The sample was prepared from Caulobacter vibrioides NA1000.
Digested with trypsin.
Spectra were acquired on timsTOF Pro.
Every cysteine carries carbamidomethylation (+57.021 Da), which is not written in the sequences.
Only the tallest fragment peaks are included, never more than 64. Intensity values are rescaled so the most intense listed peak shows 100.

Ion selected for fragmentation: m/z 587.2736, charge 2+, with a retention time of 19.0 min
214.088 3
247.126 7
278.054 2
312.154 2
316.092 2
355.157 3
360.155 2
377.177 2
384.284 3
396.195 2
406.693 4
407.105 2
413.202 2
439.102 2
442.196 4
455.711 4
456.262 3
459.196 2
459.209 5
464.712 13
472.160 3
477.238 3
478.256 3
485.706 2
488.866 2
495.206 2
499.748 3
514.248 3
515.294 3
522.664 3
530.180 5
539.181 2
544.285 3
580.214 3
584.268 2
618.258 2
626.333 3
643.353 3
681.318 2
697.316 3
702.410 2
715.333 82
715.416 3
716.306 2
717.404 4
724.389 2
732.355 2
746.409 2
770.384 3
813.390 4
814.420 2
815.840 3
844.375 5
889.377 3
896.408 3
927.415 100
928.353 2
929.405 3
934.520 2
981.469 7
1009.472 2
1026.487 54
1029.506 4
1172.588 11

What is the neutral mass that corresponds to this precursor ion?
Mass (neutral) 1172.533 Da, computed as (m/z − 1.00728) × 2.

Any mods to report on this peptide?
Negative.

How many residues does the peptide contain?
It has 11 residues.

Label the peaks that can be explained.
{"247.126": "y2", "459.209": "y4", "456.262": "b4", "715.333": "b7", "406.693": "b8 2+", "927.415": "b9", "1026.487": "b10", "697.316": "b7-H2O", "1009.472": "b10-NH3", "312.154": "int. PDV"}

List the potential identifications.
{"ARLDSGDPDVE": "95%"}

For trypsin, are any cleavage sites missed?
Yes: after R2 (1 in all).

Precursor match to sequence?
The m/z calculates to 587.2727, so the error is +1.4 ppm.

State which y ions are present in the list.
y2 and y4.

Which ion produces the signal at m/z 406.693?
The peak at m/z 406.693 is b8 2+: the first 8 residues (ARLDSGDP), charge 2+.